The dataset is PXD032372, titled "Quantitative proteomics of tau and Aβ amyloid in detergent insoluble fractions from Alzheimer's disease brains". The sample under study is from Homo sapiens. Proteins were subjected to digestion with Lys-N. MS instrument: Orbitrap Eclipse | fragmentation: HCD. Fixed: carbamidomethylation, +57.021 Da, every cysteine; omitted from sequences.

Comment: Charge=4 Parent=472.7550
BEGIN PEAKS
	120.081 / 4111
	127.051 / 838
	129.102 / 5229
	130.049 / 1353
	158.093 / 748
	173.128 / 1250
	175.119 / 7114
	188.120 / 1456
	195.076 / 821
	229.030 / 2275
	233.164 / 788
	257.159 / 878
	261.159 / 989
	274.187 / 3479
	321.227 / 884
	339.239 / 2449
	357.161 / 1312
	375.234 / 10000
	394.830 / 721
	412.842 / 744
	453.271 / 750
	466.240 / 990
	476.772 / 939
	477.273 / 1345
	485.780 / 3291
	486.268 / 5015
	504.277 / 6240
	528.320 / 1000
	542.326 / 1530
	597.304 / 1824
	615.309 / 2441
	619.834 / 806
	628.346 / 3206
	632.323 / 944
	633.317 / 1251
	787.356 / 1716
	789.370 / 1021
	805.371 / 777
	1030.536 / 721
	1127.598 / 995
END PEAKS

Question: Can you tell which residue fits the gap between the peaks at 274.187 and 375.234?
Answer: The gap is 101.047, which matches threonine (T), residue mass 101.048.

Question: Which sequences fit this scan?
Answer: KPIKPMQFLGDEETVR (99%)

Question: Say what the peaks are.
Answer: immonium F = 120.081 | y1-NH3 = 158.093 | y1 = 175.119 | y3²⁺ = 188.120 | FL-CO internal = 233.164 | y2-NH3 = 257.159 | FL internal = 261.159 | y2 = 274.187 | b3-H2O = 321.227 | b3 = 339.239 | PMQ internal = 357.161 | y3 = 375.234 | b8-H2O²⁺ = 476.772 | b8²⁺ = 485.780 | y4-H2O = 486.268 | y4 = 504.277 | b9²⁺ = 542.326 | y5-H2O = 615.309 | b11-NH3²⁺ = 619.834 | b11²⁺ = 628.346 | y5 = 633.317 | y7-H2O = 787.356 | y7 = 805.371

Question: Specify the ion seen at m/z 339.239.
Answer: For m/z 339.239, the assignment is b3: the first 3 residues (KPI), charge 1+.

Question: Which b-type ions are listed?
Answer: b3, b8, b9 and b11.

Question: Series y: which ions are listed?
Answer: y1, y2, y3, y4, y5 and y7.

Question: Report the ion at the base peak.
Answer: m/z 375.234 represents y3, namely the last 3 residues (TVR), charge 1+.